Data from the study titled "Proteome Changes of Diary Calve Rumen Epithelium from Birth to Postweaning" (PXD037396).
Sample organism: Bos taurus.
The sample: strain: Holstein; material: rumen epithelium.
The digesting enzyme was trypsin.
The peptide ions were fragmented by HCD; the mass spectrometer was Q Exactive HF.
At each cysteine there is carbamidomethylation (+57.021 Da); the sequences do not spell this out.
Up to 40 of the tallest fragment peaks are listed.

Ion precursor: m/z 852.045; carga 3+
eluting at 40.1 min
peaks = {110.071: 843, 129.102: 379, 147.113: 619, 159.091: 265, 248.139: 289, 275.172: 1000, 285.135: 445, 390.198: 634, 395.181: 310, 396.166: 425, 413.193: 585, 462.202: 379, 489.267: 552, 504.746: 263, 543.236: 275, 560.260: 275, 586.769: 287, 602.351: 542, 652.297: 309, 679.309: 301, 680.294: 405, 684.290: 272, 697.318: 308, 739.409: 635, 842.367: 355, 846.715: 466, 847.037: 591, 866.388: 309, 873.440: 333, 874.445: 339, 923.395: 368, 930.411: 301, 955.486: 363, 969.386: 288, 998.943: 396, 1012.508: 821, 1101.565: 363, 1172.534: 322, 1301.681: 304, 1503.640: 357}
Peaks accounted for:
| m/z | ion |
|---|---|
| 413.193 | b3 +QFH |
| 560.260 | b4 +F |
| 697.318 | b5 +H |
| 842.367 | b14++ |
| 395.181 | b3-H2O |
| 396.166 | b3-NH3 |
| 543.236 | b4-NH3 |
| 679.309 | b5-H2O |
| 680.294 | b5-NH3 |
| 866.388 | b6-NH3 |
| 923.395 | b7-NH3 |
| 462.202 | b7-NH3++ |
| 248.139 | a2 |
| 110.071 | imm. H |
| 159.091 | imm. W |
Candidate sequences:
#1 QFHFHWGAVNEWGSEHTVDDR	weak